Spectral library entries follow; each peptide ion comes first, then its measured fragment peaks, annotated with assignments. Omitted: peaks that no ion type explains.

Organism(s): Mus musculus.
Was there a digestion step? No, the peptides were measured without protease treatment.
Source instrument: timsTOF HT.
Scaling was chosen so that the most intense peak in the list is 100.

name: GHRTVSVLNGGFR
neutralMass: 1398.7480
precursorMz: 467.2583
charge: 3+
msms:
  - [319.674, 16, "b6++"]
  - [362.188, 10, "y3-NH3"]
  - [436.227, 16, "y4"]
  - [533.241, 8, "y5-NH3"]
  - [550.275, 100, "y5"]
  - [551.297, 13, "b5"]
  - [603.346, 8, "y11++"]
  - [620.325, 16, "b6-H2O"]
  - [638.339, 32, "b6"]
  - [646.335, 16, "y6-NH3"]
  - [663.356, 60, "y6"]
  - [709.409, 23, "a7"]
  - [737.407, 70, "b7"]
  - [850.496, 11, "b8"]
Certainty: 0.99

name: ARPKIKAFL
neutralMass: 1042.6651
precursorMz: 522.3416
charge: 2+
msms:
  - [211.121, 6, "b2-NH3"]
  - [219.114, 4, "int(AF)"]
  - [226.156, 2, "int(PK)"]
  - [228.148, 6, "b2"]
  - [279.172, 17, "y2"]
  - [347.741, 15, "b6++"]
  - [350.210, 3, "y3"]
  - [374.254, 31, "b7-H2O++"]
  - [383.259, 35, "b7++"]
  - [408.772, 3, "y7++"]
  - [447.788, 11, "b8-H2O++"]
  - [453.295, 15, "b4"]
  - [456.794, 100, "b8++"]
  - [460.295, 3, "y4-H2O"]
  - [467.335, 2, "int(PKIK)"]
  - [478.303, 20, "y4"]
  - [513.336, 26, "parent-H2O++"]
  - [548.369, 6, "b5-H2O"]
  - [549.352, 5, "b5-NH3"]
  - [566.377, 23, "b5"]
  - [591.386, 5, "y5"]
  - [677.450, 3, "b6-NH3"]
  - [685.440, 12, "int(PKIKAF)"]
  - [694.473, 52, "b6"]
  - [737.515, 18, "a7"]
  - [747.505, 5, "b7-H2O"]
  - [748.495, 6, "b7-NH3"]
  - [765.511, 53, "b7"]
  - [816.534, 19, "y7"]
  - [912.582, 5, "b8"]
Certainty: 0.99